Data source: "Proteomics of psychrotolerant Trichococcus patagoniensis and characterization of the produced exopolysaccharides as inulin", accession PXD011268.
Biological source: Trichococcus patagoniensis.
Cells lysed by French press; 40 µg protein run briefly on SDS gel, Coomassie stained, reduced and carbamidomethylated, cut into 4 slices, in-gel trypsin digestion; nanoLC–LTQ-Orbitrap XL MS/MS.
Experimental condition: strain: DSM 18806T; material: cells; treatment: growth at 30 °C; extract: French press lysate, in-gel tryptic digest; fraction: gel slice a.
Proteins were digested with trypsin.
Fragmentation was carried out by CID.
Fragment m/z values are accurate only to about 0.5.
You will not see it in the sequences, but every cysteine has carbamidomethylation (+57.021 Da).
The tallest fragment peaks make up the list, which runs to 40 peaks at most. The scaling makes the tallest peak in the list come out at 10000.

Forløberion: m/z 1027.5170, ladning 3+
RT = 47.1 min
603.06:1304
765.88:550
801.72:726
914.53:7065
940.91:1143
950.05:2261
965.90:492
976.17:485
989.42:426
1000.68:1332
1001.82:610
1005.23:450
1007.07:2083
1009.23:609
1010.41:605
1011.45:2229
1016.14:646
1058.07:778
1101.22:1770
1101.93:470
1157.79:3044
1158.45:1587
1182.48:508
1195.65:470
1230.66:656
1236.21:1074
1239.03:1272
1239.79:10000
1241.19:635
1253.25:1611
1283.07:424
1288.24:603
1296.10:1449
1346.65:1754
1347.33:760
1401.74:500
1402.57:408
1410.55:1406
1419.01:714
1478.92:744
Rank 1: FLQTLYNMGNAPEPNMTLMWNEKLPK
Assignment confidence: 99%
Other contenders: nothing close
Modified residues: none | Formula: C139H214N34O39S3 | Calculated monoisotopic mass: 3079.4970 Da | Matched intensity: 69% | Bond coverage: 11 of 25 | Precursor neutral mass: 3079.529 Da | Order not fixed by the main ion series: F1-Q3, P12-T17, L18-L24, P25-K26
Ions assigned:
mz,ion
1239.79,y21^2+
914.53,y15^2+ or y7
1157.79,y20^2+
950.05,y16^2+
1011.45,b8
1007.07,y17^2+
1101.22,y19^2+
1346.65,y23^2+
1253.25,b11
1158.45,y9
1296.10,y22^2+
603.06,b5
940.91,y24^3+ or y16-18^2+
1419.01,b24^2+
1182.48,b10